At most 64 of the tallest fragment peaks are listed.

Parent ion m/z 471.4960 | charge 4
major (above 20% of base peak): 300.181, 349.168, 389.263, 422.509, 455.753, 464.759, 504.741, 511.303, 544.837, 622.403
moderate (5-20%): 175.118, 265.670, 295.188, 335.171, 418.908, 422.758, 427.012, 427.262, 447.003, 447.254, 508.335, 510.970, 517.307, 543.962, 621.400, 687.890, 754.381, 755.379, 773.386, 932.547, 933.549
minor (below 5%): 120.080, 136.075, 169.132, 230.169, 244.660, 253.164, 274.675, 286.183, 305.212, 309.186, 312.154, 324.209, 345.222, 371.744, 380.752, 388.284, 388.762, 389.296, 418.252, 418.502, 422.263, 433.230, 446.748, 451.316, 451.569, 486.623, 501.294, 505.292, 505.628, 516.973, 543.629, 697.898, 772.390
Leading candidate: [TMTpro]-S[Phospho]RS[Phospho]PVDLRGK[TMTpro]
Confidence: good, 95%
Modifications: a TMTpro tag on the N-terminus, phosphorylation on S1, phosphorylation on S3 and a TMTpro tag on K10
Chemical formula: C62[13C]14H135N19[15N]4O27P2
Monoisotopic mass: 1881.9724 Da
Error: -9.3 ppm
Explained intensity: 38%
Backbone bonds with an ion: 4 of 9
Neutral mass: 1881.955 Da
Order not shown by the fragments: S1-S3, P4-D6, L7-R8
Assignments: 265.670 b2-H3PO4^2, 305.212 cleaved tag, 312.154 internal PVD, 324.209 y3-NH3^2, 349.168 b3-H3PO4^2, 380.752 y4-NH3^2, 389.263 y4^2, 447.003 precursor-H3PO4^4, 447.254 precursor-H3PO4^4 isotope, 451.316 y1, 504.741 b6-H3PO4^2, 508.335 y2, 544.837 y7^2

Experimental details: Organisms in this study: Homo sapiens and Bos taurus. Recorded for this sample: strain: Expi293; material: cell line tryptic peptides; treatment: pooled quench conditions; extract: phosphopeptide enriched (Zr IMAC); pooled channels: Tris, hydroxylamine, methylamine quench. The digest was prepared with trypsin. Which instrument and fragmentation? Orbitrap Ascend and HCD.